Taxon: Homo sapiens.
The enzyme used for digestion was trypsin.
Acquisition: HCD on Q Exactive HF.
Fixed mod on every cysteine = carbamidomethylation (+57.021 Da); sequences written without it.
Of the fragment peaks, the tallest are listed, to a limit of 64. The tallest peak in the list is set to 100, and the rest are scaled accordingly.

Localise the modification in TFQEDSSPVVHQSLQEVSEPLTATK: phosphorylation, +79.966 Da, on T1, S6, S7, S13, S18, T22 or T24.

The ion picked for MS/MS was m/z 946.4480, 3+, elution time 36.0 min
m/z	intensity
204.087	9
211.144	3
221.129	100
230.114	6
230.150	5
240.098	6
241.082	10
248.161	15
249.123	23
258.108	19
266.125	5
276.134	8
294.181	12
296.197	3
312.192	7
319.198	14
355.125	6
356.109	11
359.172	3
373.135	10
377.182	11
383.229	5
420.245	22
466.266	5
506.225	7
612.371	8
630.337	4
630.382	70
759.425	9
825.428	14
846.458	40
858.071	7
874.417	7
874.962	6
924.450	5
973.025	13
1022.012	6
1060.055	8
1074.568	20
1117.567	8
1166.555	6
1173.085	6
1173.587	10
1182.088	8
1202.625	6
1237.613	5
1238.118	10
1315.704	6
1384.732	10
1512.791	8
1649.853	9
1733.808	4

Agreement with y8 at 846.458, y10 at 1074.568 and y12 at 1315.704 is found for S13 but not for S18. S13 accounts for y15^2 at 874.417 and y18^2 at 1022.012, which S7 cannot do. ion(s): y15^2 at 874.417 and y18^2 at 1022.012 | fits: S13 | does not fit: S6. The site turns out to be S13: TFQEDSSPVVHQS[+79.9663]LQEVSEPLTATK.

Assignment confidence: 99%
Peak annotations: 221.129 a2, 630.382 y6, 846.458 y8, 249.123 b2, 420.245 y4, 1074.568 y10, 258.108 int QE, 248.161 y2, 825.428 y15-H3PO4^2, 319.198 y3, 973.025 y18-H3PO4^2, 294.181 int PLT-H2O, 377.182 b3, 373.135 int QED, 1384.732 y13-H3PO4, 1649.853 y15-H3PO4, 759.425 y7, 1512.791 y14-H3PO4, 1060.055 y20-H3PO4^2, 276.134 int FQ, 1182.088 y22-H3PO4^2, 612.371 y6-H2O, 1117.567 y21-H3PO4^2, 312.192 int PLT, 874.417 y15^2, 506.225 b4, 230.114 int QE-CO, 355.125 int QED-H2O, 1022.012 y18^2, 240.098 int QE-H2O, 1315.704 y12, 874.962 y16-H3PO4^2, 1202.625 y11, 1166.555 y21^2, 266.125 int HQ, 383.229 int SPVV, 230.150 y2-H2O, 211.144 int PL, 296.197 int PVV, 359.172 b3-H2O